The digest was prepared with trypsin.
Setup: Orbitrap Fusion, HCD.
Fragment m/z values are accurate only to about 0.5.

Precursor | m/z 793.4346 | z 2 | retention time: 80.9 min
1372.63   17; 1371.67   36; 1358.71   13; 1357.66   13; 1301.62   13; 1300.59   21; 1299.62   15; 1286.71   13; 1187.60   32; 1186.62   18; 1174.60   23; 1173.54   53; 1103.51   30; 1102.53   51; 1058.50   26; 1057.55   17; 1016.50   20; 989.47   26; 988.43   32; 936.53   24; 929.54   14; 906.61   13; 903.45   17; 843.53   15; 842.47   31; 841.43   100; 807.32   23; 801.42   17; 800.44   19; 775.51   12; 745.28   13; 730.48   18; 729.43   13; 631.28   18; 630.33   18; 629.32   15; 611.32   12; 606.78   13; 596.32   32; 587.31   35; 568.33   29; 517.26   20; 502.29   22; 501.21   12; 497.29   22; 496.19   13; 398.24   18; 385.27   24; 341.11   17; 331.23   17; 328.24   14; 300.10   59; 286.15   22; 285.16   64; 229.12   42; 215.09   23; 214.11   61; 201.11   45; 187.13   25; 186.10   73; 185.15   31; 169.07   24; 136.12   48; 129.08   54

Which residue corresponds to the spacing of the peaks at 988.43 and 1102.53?
A gap of 114.10 fits asparagine (N), residue mass 114.04.

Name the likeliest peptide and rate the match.
VEALANFPIERDLV (99%)

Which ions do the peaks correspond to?
201.11: a2+; 229.12: b2+; 300.10: b3+; 328.24: y3-H2O+; 385.27: a4+; 502.29: y4+; 587.31: y10++; 631.28: y5+; 745.28: b7+; 841.43: y7+; 988.43: y8+; 989.47: y8+ isotope; 1102.53: y9+; 1103.51: y9+ isotope; 1173.54: y10+; 1174.60: y10+ isotope; 1286.71: y11+; 1357.66: y12+; 1358.71: y12+ isotope

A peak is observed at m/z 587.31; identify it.
The peak at m/z 587.31 comes from y10++, that is, the last 10 residues (ANFPIERDLV), charge 2+.